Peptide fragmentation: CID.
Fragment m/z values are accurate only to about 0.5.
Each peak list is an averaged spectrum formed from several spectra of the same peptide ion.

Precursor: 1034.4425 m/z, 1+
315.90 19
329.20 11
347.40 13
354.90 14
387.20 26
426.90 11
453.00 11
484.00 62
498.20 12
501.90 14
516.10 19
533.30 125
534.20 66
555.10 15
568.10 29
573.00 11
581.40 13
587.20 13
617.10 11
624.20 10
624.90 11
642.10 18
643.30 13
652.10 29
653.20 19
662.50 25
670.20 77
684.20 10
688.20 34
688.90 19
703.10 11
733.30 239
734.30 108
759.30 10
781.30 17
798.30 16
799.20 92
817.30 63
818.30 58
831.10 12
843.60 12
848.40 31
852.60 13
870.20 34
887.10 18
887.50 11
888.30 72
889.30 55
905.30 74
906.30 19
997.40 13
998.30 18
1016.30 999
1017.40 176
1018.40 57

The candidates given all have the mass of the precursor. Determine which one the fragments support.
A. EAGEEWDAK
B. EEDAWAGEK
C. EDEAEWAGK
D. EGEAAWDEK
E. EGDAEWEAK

Selected: E, EGDAEWEAK.

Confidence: secure
Fragment ions:
precursor-H2O: 1016.30
y6: 733.30
y4: 533.30
y6 iso1: 734.30
b7-H2O: 799.20
b6-H2O: 670.20
b7: 817.30
b6: 688.20
y7: 848.40